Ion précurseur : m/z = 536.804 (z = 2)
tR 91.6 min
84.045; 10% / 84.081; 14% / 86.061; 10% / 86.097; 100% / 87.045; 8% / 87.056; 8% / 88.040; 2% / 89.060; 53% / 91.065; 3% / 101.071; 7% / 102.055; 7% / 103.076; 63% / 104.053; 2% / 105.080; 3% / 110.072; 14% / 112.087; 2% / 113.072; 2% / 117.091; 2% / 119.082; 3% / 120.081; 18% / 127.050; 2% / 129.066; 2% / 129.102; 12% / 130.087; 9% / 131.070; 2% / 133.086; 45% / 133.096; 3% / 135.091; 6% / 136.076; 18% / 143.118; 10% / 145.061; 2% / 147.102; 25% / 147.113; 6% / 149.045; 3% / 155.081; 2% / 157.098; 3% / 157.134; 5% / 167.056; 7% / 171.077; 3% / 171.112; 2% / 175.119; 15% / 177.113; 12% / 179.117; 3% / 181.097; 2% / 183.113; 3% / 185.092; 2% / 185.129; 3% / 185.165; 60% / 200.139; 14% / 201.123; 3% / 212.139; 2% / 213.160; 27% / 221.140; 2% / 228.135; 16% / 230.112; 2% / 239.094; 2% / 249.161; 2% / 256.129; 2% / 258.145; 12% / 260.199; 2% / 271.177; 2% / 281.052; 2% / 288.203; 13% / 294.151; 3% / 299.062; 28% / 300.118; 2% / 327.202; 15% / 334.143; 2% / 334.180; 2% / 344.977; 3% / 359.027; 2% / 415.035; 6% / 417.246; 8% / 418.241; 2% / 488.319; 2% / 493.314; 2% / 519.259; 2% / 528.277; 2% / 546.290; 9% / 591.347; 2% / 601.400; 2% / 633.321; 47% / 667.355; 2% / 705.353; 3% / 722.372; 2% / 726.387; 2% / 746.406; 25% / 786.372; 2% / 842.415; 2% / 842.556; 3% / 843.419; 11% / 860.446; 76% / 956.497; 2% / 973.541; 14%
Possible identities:
* VLNLSEELR (99%)
Molecular formula: C46H81N13O16; Calculated mass: 1071.5924 Da; Bonds covered: 8 of 8; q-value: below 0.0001; Species: Mus musculus
Peak identities: y1 = 175.119, y2 = 288.203, y3 = 417.246, y4 = 546.290, y5 = 633.321, y6 = 746.406, y7 = 860.446, y8 = 973.541, b2 = 213.160, b3 = 327.202, y2-NH3 = 271.177, y4-H2O = 528.277, y7-NH3 = 843.419, y8-NH3 = 956.497, a2 = 185.165, internal LS-H2O = 183.113, internal LN-CO = 200.139, internal LS = 201.123, internal LN = 228.135, imm(E-H2O) = 84.045, imm(L/I) = 86.097, imm(N) = 87.056, imm(E) = 102.055, imm(R-NH3) = 112.087

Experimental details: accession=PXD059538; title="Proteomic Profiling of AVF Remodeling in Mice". The sample originates from Mus musculus. Sample details: material: inferior vena cava tissue; time: postoperative day 7. Peptides were generated by digestion with trypsin. MS used: Q Exactive HF.